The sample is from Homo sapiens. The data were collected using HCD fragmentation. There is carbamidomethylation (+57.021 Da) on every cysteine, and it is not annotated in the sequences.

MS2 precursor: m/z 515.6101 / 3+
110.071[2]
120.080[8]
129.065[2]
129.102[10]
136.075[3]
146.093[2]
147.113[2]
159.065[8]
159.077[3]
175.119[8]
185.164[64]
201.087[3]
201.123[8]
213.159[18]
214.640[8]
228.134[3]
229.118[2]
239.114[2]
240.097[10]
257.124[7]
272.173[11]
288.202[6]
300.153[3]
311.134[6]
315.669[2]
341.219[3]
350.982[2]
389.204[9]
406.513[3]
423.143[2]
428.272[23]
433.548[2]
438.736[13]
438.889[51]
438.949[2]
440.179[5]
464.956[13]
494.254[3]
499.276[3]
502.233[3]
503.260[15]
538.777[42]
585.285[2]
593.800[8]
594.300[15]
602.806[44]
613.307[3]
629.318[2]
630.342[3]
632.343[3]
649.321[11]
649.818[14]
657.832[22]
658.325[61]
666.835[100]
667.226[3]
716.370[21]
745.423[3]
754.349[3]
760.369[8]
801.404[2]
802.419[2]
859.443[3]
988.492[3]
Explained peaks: 175.119 = y1+, 272.173 = y2+, 428.272 = y3+, 214.640 = y3++, 315.669 = y5++, 389.204 = y6++, 438.736 = y7++, 503.260 = y8++, 538.777 = y9++, 602.806 = y10++, 666.835 = y11++, 716.370 = y12++, 213.159 = b2+, 341.219 = b3+, 613.307 = y5-NH3+, 760.369 = y6-NH3+, 859.443 = y7-NH3+, 988.492 = y8-NH3+, 494.254 = y8-H2O++, 593.800 = y10-H2O++, 657.832 = y11-H2O++, 658.325 = y11-NH3++, 185.164 = a2+, 201.087 = int. AE, 201.123 = int. EV-CO, 228.134 = int. VQ, 229.118 = int. EV, 257.124 = int. QQ, 300.153 = int. AEV, 120.080 = Imm-F
Best candidate: LVQQAEVFSDRPR
Est. probability: 0.99
Alternative assignments: none
Modified residues: none
Molecular formula: C67H109N21O21
Mass error: -1.4 ppm
Explained intensity: 72%
Cleavages seen: 11 of 12
Protein's organism: Homo sapiens
Neutral mass: 1543.808 Da